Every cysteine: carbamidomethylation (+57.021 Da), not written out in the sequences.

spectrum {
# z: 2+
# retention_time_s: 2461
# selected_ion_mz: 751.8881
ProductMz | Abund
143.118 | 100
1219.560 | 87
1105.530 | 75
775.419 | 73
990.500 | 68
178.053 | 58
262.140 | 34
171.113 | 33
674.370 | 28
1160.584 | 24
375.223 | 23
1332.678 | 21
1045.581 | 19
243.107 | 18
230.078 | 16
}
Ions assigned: y2+ +DK (262.140), y3+ +L (375.223), y6+ +GEL (674.370), y7+ +T (775.419), y9+ +SQ (990.500), y10+ +D (1105.530), y11+ +N (1219.560), y12+ +I (1332.678), b2+ +GI (171.113), a2+ (143.118), int. ND (230.078)
Top hit: GIINDSQTGELLDK (0.99)
PTMs: none | Elemental formula: C63H107N17O25 | Precursor error: -0.5 ppm | Intensity explained: 82% | Bond coverage: 8 of 13 | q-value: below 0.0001 | Protein match: asparagine synthase (glutamine-hydrolyzing) (RAM_11165, A0A9R0U7K8) | Residues: 579-592 | Taxon: Amycolatopsis mediterranei | Residues whose order the peaks leave open: G1-I2, S6-Q7, G9-L11, D13-K14

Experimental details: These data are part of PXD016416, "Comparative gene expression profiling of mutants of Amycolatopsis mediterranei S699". The sample was sourced from Amycolatopsis mediterranei S699. Sample details: material: cells. Proteolytic enzyme: trypsin. Which instrument? Q Exactive.